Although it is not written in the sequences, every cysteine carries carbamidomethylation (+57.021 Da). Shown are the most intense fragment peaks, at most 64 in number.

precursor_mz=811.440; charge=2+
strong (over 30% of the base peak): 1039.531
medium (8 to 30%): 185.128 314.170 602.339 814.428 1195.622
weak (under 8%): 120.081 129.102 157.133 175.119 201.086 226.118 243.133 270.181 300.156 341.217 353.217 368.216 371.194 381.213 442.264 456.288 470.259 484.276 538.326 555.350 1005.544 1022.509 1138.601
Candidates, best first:
- LAELGVPQPDWAAVR (99%)
Monoisotopic mass: 1620.8624 Da; Share of listed intensity explained: 85%; Observed mass: 1620.865 Da
Marked peaks: 157.133 is a2, 175.119 is y1, 185.128 is b2, 201.086 is AE internal, 226.118 is PQ internal, 243.133 is EL internal, 270.181 is LGV internal, 300.156 is ELG internal, 314.170 is b3, 371.194 is AELG internal, 484.276 is b5, 602.339 is y5, 814.428 is y7, 1022.509 is y9-NH3, 1039.531 is y9, 1138.601 is y10, 1195.622 is y11

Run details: The sample material stems from Microbacterium sp. Shotgun proteomics of the bacterium Microbacterium sp. Viu2A exposed to 10 µM uranyl nitrate versus an unexposed control. Cells were sampled 30 min, 4 h and 24 h after exposure, and proteins were identified against a database derived from the strain's complete genome. The sample: strain: Viu2A. Proteolysis was carried out with trypsin. The mass spectrometer was Q Exactive HF.